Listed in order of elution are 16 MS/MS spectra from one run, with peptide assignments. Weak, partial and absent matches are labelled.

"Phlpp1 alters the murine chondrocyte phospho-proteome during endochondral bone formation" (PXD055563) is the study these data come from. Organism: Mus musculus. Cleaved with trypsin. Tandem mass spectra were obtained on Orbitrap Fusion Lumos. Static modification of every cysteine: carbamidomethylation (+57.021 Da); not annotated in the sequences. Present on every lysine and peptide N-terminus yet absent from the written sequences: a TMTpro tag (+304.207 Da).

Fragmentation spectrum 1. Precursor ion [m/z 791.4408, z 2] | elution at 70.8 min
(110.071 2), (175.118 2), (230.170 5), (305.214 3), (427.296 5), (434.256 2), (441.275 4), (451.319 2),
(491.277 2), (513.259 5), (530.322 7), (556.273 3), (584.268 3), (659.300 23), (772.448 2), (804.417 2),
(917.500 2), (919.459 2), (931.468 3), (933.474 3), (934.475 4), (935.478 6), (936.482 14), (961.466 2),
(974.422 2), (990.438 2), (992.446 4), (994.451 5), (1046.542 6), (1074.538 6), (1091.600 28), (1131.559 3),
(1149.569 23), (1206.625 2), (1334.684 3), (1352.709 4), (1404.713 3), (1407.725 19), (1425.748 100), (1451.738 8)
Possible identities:
#1 ADGYVLEGK + a sodium ion in place of a proton (+21.982 Da) (site open), uncertain
Precursor neutral mass: 1580.867 Da
Matched peaks: 305.21 is whole tag | 451.32 is y1 | 491.28 is b2 | 772.45 is y4 | 1046.54 is a7 | 1074.54 is b7 | 1091.60 is y7 | 1131.56 is b8 | 1206.63 is y8

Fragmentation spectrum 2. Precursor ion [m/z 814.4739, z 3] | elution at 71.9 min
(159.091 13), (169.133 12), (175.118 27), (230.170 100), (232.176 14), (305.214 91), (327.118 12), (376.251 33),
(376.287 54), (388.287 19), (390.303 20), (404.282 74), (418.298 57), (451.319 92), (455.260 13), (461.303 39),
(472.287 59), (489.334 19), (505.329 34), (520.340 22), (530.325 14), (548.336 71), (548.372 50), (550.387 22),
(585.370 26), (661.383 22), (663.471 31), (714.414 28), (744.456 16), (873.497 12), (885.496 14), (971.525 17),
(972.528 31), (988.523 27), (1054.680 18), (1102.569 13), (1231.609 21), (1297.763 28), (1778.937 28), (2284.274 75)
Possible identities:
#1 VGSPVEDNEKDLVK, secure
Formula: C89[13C]21H184N20[15N]6O34 | Precursor neutral mass: 2440.400 Da
Matched peaks: 305.21 is whole tag | 376.29 is a1 | 404.28 is b1 | 451.32 is y1 | 461.30 is b2 | 520.34 is a3 | 530.33 is b3-H2O | 548.34 is b3 | 550.39 is y2 | 663.47 is y3 | 744.46 is b5 | 873.50 is b6 | 988.52 is b7 | 1102.57 is b8 | 1231.61 is b9 | 1778.94 is b11

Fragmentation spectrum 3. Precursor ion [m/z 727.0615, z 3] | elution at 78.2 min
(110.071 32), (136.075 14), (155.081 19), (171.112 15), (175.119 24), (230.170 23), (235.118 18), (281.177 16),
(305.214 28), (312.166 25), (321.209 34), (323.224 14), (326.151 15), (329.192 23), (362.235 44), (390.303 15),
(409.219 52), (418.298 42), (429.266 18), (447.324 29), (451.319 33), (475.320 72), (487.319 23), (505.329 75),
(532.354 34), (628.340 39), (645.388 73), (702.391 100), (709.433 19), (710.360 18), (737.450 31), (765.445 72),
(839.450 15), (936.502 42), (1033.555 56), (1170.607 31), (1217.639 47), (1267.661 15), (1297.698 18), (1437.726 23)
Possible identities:
#1 GIP[Oxidation]GPP[Oxidation]GPP[Oxidation]GTTGLPGELGR, outside chance
Precursor neutral mass: 2178.163 Da
Matched peaks: 175.12 is y1 | 305.21 is whole tag | 362.24 is b1 | 447.32 is a2 | 475.32 is b2 | 628.34 is y6 | 645.39 is b4 | 710.36 is y15-H2O²⁺ | 1170.61 is y12 | 1267.66 is y13 | 1437.73 is y15

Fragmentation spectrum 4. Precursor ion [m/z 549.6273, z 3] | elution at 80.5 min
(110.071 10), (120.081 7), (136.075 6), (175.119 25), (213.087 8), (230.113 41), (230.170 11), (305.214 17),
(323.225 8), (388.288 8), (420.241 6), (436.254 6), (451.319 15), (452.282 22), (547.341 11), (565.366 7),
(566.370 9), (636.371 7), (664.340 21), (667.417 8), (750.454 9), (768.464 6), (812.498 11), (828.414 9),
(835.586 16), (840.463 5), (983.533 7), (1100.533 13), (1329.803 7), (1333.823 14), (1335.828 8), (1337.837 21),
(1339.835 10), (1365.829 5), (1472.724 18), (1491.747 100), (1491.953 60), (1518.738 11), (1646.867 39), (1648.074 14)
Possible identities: unidentified
Precursor neutral mass: 1645.860 Da

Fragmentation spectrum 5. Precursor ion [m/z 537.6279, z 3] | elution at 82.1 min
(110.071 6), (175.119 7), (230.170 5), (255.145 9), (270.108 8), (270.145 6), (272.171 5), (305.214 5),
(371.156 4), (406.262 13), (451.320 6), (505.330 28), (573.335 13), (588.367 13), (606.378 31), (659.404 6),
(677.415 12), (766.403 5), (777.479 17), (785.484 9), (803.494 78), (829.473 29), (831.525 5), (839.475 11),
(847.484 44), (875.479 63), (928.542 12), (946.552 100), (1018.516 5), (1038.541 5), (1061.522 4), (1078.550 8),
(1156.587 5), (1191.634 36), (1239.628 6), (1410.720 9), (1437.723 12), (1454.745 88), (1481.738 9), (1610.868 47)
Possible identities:
#1 DIPGLTDTTVPR with a sodium ion in place of a proton (+21.982 Da); the site is not settled, uncertain
Precursor neutral mass: 1609.862 Da
Matched peaks: 175.12 is y1 | 255.15 is y2-NH3 | 272.17 is y2 | 305.21 is whole tag | 505.33 is a2 | 573.34 is y5 | 1038.54 is b7 | 1061.52 is y10-NH3 | 1078.55 is y10 | 1191.63 is y11 | 1610.87 is prec

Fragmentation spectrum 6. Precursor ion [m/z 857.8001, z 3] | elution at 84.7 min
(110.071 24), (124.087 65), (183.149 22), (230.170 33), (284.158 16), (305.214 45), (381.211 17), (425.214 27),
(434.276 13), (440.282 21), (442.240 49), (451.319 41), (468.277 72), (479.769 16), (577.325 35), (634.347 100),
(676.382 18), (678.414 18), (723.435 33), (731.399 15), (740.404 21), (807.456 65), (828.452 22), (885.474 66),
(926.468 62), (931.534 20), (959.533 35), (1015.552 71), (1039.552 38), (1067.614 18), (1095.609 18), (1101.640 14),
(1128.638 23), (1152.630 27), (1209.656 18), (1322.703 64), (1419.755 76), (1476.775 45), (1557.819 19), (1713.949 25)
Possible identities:
#1 GSQGPPGPIGPP[Oxidation]GLIGEQGIP[Oxidation]GPR, favoured
Precursor neutral mass: 2570.378 Da
Matched peaks: 284.16 is int(P[Oxidation]GL) | 305.21 is whole tag | 381.21 is int(IGPP[Oxidation]) | 425.21 is y4-NH3 | 442.24 is y4 | 577.33 is b3 | 634.35 is b4 | 731.40 is b5 | 740.40 is y7 | 828.45 is b6 | 885.47 is b7 | 926.47 is y9 | 1039.55 is y10 | 1067.61 is a9 | 1095.61 is b9 | 1152.63 is b10 | 1209.66 is y12 | 1322.70 is y13 | 1419.76 is b13 | 1476.78 is y15

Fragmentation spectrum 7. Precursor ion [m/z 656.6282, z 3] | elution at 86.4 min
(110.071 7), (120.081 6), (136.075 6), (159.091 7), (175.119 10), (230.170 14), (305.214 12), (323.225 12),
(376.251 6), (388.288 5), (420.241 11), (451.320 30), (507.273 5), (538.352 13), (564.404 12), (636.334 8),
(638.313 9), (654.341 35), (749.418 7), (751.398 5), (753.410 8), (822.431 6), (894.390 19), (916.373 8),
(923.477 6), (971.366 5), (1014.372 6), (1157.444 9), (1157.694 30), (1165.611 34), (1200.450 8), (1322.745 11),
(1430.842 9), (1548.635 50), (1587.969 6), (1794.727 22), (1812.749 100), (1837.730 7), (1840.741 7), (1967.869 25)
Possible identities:
#1 DSMIWDCTCIGAGR and a sodium ion in place of a proton (+21.982 Da), position not fixed by the fragments, uncertain
Precursor neutral mass: 1966.863 Da
Matched peaks: 159.09 is immonium W | 175.12 is y1 | 305.21 is whole tag | 420.24 is b1 | 507.27 is b2 | 638.31 is b3 | 751.40 is b4 | 894.39 is y8 | 1014.37 is y9-NH3 | 1200.45 is y10-NH3 | 1548.64 is y13 | 1967.87 is prec

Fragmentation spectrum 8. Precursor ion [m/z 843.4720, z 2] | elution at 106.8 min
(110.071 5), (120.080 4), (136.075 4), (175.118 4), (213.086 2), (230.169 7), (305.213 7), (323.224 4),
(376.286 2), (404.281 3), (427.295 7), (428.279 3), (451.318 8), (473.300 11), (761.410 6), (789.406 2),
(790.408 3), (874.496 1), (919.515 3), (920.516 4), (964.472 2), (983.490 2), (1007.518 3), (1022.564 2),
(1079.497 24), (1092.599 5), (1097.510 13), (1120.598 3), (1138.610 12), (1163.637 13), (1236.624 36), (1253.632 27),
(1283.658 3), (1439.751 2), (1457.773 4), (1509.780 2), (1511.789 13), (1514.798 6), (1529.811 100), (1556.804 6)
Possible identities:
#1 VSFELFADK with a sodium ion in place of a proton (+21.982 Da); the site is not settled, uncertain
Precursor neutral mass: 1684.929 Da
Matched peaks: 120.08 is immonium F | 305.21 is whole tag | 376.29 is a1 | 404.28 is b1 | 451.32 is y1 | 473.30 is b2-H2O | 761.41 is a4 | 789.41 is b4 | 1092.60 is a7 | 1120.60 is b7

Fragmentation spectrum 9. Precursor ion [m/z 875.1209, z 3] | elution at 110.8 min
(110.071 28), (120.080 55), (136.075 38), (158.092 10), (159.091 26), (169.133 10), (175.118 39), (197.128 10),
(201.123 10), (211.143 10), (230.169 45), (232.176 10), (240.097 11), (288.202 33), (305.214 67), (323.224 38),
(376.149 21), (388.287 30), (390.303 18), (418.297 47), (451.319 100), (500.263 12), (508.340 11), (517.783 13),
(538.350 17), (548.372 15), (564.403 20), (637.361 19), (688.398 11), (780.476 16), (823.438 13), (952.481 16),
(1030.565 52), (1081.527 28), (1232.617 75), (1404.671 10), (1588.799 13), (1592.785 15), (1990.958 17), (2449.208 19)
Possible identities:
#1 IVDRMDLAGDSDGWVSLAELR selected as M+1, probable
Formula: C107[13C]7H185N29[15N]2O37S | Precursor neutral mass: 2622.341 Da (M+1 peak)
Matched peaks: 158.09 is y1-NH3 | 159.09 is immonium W | 175.12 is y1 | 288.20 is y2 | 305.21 is whole tag | 390.30 is a1 | 418.30 is b1 | 517.78 is b6²⁺ | 688.40 is y6 | 1030.57 is y9 | 1232.62 is y11 | 1404.67 is y13 | 1588.80 is y15 | 1592.79 is b12 | 1990.96 is y18

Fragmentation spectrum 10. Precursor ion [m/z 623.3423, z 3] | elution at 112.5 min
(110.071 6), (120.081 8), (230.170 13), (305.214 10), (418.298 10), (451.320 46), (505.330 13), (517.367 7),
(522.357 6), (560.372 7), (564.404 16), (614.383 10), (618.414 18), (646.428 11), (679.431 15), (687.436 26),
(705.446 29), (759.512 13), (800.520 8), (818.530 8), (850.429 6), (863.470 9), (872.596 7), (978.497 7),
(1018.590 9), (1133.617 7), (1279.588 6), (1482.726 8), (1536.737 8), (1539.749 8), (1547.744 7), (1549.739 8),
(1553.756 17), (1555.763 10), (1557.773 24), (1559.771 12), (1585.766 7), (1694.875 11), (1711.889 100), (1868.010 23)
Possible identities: unassigned
Precursor neutral mass: 1867.005 Da

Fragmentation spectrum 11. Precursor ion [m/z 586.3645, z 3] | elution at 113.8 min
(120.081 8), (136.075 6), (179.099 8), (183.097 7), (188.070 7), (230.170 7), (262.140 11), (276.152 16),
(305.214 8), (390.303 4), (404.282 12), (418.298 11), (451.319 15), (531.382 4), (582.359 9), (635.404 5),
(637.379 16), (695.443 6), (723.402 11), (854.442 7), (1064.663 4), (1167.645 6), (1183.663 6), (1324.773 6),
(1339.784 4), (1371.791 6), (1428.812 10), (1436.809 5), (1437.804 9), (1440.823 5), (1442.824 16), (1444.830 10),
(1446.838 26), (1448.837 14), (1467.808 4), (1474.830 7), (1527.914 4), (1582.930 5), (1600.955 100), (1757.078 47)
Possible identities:
#1 ILLLGLDNAGK plus a sodium ion in place of a proton (+21.982 Da), site not determined, outside chance
#2 IIIVERM[Oxidation]MK, outside chance
Precursor neutral mass: 1756.072 Da
Matched peaks, taking the likeliest candidate: 305.21 is whole tag | 390.30 is a1 | 418.30 is b1 | 451.32 is y1 | 531.38 is b2 | 1064.66 is b7 | 1339.78 is y10 | 1757.08 is prec

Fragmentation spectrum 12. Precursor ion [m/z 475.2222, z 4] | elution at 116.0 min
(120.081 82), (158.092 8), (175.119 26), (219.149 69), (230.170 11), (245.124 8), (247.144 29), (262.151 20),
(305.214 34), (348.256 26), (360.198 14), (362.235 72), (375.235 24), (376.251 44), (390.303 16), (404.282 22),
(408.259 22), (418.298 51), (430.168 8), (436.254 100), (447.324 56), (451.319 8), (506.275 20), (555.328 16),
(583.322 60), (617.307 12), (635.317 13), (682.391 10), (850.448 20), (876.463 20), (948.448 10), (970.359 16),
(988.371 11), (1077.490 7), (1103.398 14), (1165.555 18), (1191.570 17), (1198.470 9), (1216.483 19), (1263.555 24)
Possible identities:
#1 MFVLDEADEMLSR with a calcium ion in place of two protons (+37.947 Da) (unlocalised), probable
Precursor neutral mass: 1896.860 Da
Matched peaks: 120.08 is immonium F | 158.09 is y1-NH3 | 175.12 is y1 | 219.15 is int(FV-CO) | 245.12 is y2-NH3 | 247.14 is int(FV) | 262.15 is y2 | 305.21 is whole tag | 375.24 is y3 | 408.26 is a1 | 436.25 is b1 | 506.28 is y4 | 555.33 is a2 | 583.32 is b2 | 617.31 is y5-H2O | 635.32 is y5 | 682.39 is b3 | 970.36 is y8-H2O | 988.37 is y8 | 1077.49 is b6 | 1103.40 is y9 | 1198.47 is y10-H2O | 1216.48 is y10 | 1263.56 is b8

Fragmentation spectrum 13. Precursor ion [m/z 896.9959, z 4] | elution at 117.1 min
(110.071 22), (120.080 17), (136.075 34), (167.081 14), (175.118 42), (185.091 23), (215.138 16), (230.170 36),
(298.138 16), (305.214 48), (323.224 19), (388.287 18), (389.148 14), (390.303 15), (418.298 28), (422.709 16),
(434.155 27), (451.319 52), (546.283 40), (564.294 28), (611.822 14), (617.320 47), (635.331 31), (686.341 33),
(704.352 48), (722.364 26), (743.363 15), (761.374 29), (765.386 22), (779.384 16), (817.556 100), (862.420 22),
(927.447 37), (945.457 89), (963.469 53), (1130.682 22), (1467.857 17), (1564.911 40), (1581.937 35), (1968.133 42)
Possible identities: not identified
Precursor neutral mass: 3583.954 Da

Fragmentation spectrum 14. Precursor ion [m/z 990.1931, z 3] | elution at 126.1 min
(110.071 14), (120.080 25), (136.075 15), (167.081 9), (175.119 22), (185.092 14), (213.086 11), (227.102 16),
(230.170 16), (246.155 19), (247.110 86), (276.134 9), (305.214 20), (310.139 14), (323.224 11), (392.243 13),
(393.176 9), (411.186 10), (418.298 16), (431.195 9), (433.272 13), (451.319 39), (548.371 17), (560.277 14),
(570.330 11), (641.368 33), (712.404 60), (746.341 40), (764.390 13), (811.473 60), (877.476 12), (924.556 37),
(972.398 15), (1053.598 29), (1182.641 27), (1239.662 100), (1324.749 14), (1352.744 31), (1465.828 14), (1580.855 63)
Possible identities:
#1 QHAAVLEEGILDPETTVVAIFPSPM, secure
Formula: C128[13C]7H215N29[15N]2O41S | Precursor neutral mass: 2967.557 Da
Matched peaks: 110.07 is immonium H | 120.08 is immonium F | 167.08 is int(PS-H2O) | 185.09 is int(PS) | 213.09 is int(DP) | 227.10 is int(PE) | 247.11 is y2 | 305.21 is whole tag | 431.20 is y4 | 433.27 is b1 | 570.33 is b2 | 641.37 is b3 | 712.40 is b4 | 811.47 is b5 | 924.56 is b6 | 1053.60 is b7 | 1182.64 is b8 | 1239.66 is b9 | 1324.75 is a10 | 1352.74 is b10 | 1465.83 is b11 | 1580.86 is b12

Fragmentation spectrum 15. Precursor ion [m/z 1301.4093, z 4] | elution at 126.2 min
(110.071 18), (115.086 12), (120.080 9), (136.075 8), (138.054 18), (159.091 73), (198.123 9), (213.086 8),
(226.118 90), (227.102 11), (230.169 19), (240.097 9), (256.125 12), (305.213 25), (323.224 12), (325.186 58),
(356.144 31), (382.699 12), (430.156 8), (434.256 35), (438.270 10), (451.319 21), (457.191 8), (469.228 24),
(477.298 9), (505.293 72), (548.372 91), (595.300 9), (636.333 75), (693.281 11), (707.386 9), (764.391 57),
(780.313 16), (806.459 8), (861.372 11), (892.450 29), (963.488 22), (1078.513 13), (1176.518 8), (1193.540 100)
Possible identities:
#1 EAMQQADDWLGVPQVITPEEIIHPDVDEHSVMTYLSQFPK selected as M+1, probable
Formula: C221[13C]14H360N52[15N]4O72S2 | Precursor neutral mass: 5201.608 Da (M+1 peak)
Matched peaks: 110.07 is immonium H | 120.08 is immonium F | 136.08 is immonium Y | 159.09 is immonium W | 198.12 is int(PQ-CO) | 213.09 is int(PD) | 226.12 is int(PQ) | 227.10 is int(PE) | 305.21 is whole tag | 325.19 is int(VPQ) | 356.14 is int(PEE) | 430.16 is int(QADD) | 434.26 is b1 | 438.27 is int(PQVI) | 451.32 is y1 | 457.19 is int(TPEE) | 469.23 is int(PEEI) | 477.30 is a2 | 505.29 is b2 | 548.37 is y2 | 636.33 is b3 | 693.28 is int(PDVDEH) | 764.39 is b4 | 892.45 is b5 | 963.49 is b6 | 1078.51 is b7 | 1176.52 is b8-NH3 | 1193.54 is b8

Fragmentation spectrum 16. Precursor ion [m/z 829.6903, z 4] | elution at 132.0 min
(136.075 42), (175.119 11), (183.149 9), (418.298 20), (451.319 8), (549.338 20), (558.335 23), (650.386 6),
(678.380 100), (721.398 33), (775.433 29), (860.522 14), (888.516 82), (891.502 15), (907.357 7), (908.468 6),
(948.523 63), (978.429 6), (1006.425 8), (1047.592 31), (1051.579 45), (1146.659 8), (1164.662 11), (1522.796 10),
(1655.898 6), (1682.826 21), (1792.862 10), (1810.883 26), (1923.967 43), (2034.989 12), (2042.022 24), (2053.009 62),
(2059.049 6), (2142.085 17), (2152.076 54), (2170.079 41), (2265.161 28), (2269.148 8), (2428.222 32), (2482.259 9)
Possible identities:
#1 LMEPIYLVEIQCPEQVVGGIYGVLNR and a sodium ion in place of a proton (+21.982 Da), position not fixed by the fragments, probable
Precursor neutral mass: 3314.732 Da
Matched peaks: 136.08 is immonium Y | 175.12 is y1 | 418.30 is b1 | 549.34 is b2 | 558.34 is y5 | 650.39 is a3 | 678.38 is b3 | 721.40 is y6 | 775.43 is b4 | 860.52 is a5 | 888.52 is b5 | 891.50 is y8 | 948.52 is y9 | 1047.59 is y10 | 1051.58 is b6 | 1146.66 is y11 | 1164.66 is b7 | 1522.80 is y14 | 1682.83 is y15 | 1792.86 is y16-H2O | 1810.88 is y16 | 1923.97 is y17 | 2034.99 is y18-H2O | 2042.02 is b14 | 2053.01 is y18 | 2142.09 is a15 | 2152.08 is y19 | 2170.08 is b15 | 2265.16 is y20 | 2269.15 is b16 | 2428.22 is y21 | 2482.26 is b19